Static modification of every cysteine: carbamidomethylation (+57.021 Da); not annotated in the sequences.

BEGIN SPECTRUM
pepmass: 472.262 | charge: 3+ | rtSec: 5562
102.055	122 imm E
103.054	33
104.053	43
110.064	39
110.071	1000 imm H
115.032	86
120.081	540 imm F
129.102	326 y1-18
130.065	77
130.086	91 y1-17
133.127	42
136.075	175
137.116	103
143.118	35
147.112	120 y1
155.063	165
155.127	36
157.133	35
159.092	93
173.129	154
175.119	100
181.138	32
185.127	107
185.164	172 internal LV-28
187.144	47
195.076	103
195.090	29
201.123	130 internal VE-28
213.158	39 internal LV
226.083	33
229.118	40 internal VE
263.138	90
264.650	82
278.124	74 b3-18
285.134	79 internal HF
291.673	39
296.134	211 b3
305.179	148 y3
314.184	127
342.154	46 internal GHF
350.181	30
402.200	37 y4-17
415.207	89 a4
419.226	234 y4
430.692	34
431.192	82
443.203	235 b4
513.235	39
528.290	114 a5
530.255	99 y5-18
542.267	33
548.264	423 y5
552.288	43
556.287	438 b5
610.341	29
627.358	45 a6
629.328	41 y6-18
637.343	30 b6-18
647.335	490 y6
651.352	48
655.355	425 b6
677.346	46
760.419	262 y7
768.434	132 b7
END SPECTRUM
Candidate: TGHFLVLVENGTK
Reliability: confident
Elemental formula: C64H103N17O19; Theoretical neutral mass: 1413.7616 Da; Explained intensity: 73%; Organism: Homo sapiens; Residues the ladder does not order: T1-H3, G11-T12

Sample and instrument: The sample derives from Homo sapiens. The sample: material: cultured cells; method: SILAC triplex (light, medium, heavy), Q Exactive HCD DDA; mixed cell types: embryonic stem cells, embryonic stem cell-derived MSC, bone marrow-derived MSC; extract: nuclear protein fraction; fraction: 7. Proteins were proteolysed with trypsin. Fragmentation was carried out by HCD.